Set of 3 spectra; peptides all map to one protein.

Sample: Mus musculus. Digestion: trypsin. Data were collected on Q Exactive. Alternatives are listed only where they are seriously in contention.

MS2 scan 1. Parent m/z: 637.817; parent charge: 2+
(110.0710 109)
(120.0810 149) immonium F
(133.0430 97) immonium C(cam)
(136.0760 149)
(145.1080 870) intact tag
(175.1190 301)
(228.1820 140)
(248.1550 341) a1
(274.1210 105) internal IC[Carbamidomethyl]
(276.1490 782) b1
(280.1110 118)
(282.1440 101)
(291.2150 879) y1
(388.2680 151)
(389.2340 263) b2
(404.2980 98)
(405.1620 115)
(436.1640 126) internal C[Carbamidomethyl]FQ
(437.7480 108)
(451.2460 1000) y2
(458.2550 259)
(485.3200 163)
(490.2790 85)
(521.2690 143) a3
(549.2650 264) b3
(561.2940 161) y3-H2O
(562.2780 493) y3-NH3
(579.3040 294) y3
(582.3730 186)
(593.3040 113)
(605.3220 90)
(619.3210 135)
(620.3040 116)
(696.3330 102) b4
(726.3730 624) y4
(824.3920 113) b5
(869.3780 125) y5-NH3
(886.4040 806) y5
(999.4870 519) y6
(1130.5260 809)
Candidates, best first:
#1 [iTRAQ4plex]-MIC[Carbamidomethyl]FQC[Carbamidomethyl]K[iTRAQ4plex], 0.99

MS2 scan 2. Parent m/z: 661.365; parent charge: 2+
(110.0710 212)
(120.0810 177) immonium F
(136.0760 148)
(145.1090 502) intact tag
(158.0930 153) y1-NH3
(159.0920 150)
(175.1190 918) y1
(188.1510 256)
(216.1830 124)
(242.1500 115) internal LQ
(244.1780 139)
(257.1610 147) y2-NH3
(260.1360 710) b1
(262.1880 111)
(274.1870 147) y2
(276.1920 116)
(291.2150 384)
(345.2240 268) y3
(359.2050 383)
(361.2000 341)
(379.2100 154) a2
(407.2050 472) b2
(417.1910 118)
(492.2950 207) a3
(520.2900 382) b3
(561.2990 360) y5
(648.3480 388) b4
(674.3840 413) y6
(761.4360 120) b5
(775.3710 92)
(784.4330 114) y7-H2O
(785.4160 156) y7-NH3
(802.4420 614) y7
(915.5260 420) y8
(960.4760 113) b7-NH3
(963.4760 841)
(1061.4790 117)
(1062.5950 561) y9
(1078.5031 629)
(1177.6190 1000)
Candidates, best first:
#1 [iTRAQ4plex]-DFLQISEAVR, 0.99

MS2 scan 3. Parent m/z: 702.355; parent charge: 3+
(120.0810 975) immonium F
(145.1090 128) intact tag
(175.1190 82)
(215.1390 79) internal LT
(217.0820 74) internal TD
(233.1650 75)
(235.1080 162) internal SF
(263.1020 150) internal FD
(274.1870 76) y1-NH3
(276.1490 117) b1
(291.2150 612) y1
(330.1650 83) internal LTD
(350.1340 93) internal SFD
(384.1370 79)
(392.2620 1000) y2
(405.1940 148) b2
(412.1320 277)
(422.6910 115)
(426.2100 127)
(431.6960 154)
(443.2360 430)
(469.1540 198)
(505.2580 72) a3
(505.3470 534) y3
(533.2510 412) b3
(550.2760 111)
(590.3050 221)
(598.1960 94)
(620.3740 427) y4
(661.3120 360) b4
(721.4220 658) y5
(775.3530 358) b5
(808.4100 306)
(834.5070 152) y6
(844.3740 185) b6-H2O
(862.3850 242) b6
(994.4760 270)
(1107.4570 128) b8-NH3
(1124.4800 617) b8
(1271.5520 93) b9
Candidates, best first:
#1 [iTRAQ4plex]-MEQQNSFDFLTDITK[iTRAQ4plex], 0.99

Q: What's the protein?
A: E3 ubiquitin-protein ligase TRIM69 (Trim69, Q80X56).

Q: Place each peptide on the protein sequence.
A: MICFQCK (133-139), DFLQISEAVR (150-159), MEQQNSFDFLTDITK (262-276).

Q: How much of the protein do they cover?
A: Residue count: 32 covered of 500 total (6%).